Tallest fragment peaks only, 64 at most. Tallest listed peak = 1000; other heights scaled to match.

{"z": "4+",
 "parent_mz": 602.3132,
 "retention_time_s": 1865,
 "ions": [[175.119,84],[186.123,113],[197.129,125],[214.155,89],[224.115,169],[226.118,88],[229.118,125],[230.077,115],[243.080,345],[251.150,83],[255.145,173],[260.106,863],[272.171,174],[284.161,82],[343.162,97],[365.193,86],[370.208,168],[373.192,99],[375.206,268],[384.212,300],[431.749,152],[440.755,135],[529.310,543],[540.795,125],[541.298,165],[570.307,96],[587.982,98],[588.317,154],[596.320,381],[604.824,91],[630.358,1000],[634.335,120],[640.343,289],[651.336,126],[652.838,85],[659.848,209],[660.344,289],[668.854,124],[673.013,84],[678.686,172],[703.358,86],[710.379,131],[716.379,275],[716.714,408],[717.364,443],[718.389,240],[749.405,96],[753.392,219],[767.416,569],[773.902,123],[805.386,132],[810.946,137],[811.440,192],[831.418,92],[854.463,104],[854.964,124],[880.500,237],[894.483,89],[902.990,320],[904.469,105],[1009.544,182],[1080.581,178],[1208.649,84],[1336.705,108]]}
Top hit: MQLDNPSK(cam)VQQAELHTGSLPR
Posterior probability: 90%
PTMs: carbamidomethylation on K8; Precursor mass error: +4.8 ppm; Backbone bonds with an ion: 17 of 20; Protein match: Acetyl-CoA carboxylase 1 (ACACA, Q13085); Location: 818-838; Residues whose order the peaks leave open: M1-Q2, G17-L19
Matched peaks: 630.358 y6; 260.106 b2; 767.416 y7; 529.310 y5; 716.714 y19+++ M+1; 243.080 b2-NH3; 902.990 y16++; 384.212 y7++; 640.343 y17+++; 660.344 y12-NH3++; 716.379 y19+++; 375.206 y7-H2O++; 718.389 y13++; 880.500 y8; 659.848 y12-H2O++; 811.440 y14++ M+1; 1009.544 y9; 1080.581 y10; 272.171 y2; 255.145 y2-NH3; 678.686 y18+++; 370.208 int(PSK(cam)); 541.298 y10++ M+1; 431.749 y8-H2O++; 810.946 y14++; 440.755 y8++; 540.795 y10++; 229.118 int(LD); 668.854 y12++; 854.964 y15++ M+1; 230.077 int(DN); 1336.705 y12; 854.463 y15++; 373.192 b3; 343.162 int(LDN); 749.405 y7-H2O; 604.824 y11++; 894.483 y16-NH3++; 1208.649 y11; 175.119 y1; 251.150 int(LH)

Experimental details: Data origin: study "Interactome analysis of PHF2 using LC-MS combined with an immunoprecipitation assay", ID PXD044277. The sample material stems from Homo sapiens. Sample details: strain: HepG2; material: cells; genotype: overexpression of Flag/SBP-tagged PHF2; extract: streptavidin affinity pull-down; treatment: bait: Flag/SBP-PHF2. Peptides were generated by digestion with trypsin. Instrument: Q Exactive; fragmentation: HCD.